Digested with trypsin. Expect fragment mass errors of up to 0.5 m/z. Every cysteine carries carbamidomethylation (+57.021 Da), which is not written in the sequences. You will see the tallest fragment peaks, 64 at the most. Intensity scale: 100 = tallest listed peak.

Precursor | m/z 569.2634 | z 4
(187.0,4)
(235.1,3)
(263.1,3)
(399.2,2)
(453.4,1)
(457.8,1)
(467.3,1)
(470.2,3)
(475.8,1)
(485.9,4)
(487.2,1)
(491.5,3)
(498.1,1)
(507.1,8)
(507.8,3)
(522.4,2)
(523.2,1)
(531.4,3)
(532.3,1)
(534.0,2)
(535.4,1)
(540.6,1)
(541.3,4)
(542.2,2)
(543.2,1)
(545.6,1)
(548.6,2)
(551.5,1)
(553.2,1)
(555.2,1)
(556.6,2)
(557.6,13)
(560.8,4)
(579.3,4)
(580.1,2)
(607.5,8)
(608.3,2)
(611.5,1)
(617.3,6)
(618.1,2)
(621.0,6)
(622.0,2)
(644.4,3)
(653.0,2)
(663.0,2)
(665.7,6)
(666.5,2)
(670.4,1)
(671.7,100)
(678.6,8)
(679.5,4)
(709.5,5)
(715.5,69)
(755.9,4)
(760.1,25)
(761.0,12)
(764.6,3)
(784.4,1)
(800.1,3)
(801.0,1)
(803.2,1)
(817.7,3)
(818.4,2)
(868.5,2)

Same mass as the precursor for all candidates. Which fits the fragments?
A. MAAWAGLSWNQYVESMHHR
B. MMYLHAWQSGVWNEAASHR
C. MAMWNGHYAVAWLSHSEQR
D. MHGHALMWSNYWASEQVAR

Pick B, MMYLHAWQSGVWNEAASHR.

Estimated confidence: 99%
What each peak is: 470.2 = y4; 541.3 = y5; 485.9 = y8²⁺; 607.5 = y11²⁺; 764.6 = y13²⁺; 800.1 = y14²⁺; 715.5 = y18³⁺; 263.1 = b2; 531.4 = b8²⁺; 235.1 = a2; 671.7 = y12²⁺ or y17³⁺; 542.2 = y5+i